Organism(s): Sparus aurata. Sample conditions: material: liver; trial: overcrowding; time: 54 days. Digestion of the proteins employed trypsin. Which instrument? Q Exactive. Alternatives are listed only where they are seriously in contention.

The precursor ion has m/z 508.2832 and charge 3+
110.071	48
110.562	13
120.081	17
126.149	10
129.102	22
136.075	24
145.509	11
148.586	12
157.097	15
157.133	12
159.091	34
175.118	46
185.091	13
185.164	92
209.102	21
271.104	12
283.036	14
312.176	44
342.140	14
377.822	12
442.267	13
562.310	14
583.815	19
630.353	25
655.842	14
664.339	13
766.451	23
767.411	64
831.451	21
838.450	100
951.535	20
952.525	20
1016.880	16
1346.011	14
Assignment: IVGSGSAIAHNEVLR
Confidence: 0.99
Could also be: none
Chemical formula: C65H111N21O21
Mass error: +0.9 ppm
Matched intensity: 56%
Backbone bonds with an ion: 7 of 14
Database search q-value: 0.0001
Protein's organism: Sparus aurata
Observed mass: 1521.828 Da
Marked peaks: {"y1": 175.118, "y5": 630.353, "y6": 767.411, "y7": 838.450, "y8": 951.535, "y11 2+": 583.815, "y13 2+": 655.842, "a2": 185.164, "int(VG-CO)": 129.102, "int(VG)": 157.097, "int(AH)": 209.102, "immonium H": 110.071}